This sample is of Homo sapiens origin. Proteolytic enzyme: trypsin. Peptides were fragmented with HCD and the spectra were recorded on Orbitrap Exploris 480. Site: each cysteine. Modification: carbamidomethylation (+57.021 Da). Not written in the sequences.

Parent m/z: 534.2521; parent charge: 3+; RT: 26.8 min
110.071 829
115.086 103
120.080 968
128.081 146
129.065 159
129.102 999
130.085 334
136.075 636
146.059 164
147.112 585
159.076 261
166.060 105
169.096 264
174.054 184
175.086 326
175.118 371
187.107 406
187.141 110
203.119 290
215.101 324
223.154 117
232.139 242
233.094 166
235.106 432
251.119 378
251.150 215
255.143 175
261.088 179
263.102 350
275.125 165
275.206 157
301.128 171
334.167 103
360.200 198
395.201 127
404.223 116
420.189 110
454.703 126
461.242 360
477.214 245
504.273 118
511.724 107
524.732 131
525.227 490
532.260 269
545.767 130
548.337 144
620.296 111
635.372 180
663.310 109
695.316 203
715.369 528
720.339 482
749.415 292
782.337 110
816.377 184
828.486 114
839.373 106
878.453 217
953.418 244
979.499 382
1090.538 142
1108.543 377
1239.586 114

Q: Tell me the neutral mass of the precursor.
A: 1599.734 Da, which is the difference m/z − 1.00728 multiplied by 3.

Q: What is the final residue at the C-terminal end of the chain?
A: K = lysine.

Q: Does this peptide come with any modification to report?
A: No, none.

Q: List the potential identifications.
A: VDFMETENSSSVKK, 99%

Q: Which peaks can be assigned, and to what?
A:
mz,ion
120.080,immonium F
129.102,y1-H2O
130.085,y1-NH3
147.112,y1
187.107,a2
215.101,b2
275.206,y2
545.767,y10-H2O++
548.337,y5
620.296,y11++
635.372,y6
749.415,y7
878.453,y8
979.499,y9
1090.538,y10-H2O
1108.543,y10
1239.586,y11

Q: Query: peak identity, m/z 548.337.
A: m/z 548.337 is y5: the last 5 residues (SSVKK), charge 1+.